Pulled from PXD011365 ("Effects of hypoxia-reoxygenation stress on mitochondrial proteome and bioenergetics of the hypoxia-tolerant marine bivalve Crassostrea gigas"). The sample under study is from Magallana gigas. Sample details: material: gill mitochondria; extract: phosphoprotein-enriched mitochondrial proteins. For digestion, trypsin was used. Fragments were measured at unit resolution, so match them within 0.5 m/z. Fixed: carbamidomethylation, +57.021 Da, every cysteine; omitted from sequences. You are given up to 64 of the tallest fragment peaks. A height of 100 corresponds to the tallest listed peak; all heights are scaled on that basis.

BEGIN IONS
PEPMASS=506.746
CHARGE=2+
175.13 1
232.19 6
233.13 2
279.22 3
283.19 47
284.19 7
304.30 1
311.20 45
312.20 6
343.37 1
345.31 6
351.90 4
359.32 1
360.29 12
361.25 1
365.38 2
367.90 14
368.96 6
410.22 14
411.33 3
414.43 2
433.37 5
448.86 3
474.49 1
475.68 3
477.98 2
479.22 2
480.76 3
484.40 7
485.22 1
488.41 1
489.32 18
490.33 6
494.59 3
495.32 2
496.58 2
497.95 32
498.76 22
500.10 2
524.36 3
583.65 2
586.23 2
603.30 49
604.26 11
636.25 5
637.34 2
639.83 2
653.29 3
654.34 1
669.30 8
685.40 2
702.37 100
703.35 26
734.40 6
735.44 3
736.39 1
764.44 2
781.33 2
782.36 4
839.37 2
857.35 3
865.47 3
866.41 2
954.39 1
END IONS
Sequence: FYVNEQGR [0.99]
Molecular formula: C45H65N13O14
Share of listed intensity explained: 74%
Cleavages seen: 7 of 7
Order taken from the database: none
Ions assigned: y1 175.13 | y2 232.19 | a2 283.19 | b2 311.20 | y6^2+ 351.90 | y3 360.29 | y3 isotope 361.25 | b3 410.22 | b3 isotope 411.33 | y7^2+ 433.37 | y4 489.32 | y4 isotope 490.33 | parent-18^2+ 497.95 | b4 524.36 | y5 603.30 | y5 isotope 604.26 | b5-17 636.25 | b5-17 isotope 637.34 | b5 653.29 | b5 isotope 654.34 | y6-17 685.40 | y6 702.37 | y6 isotope 703.35 | b6 781.33 | y7 865.47 | y7 isotope 866.41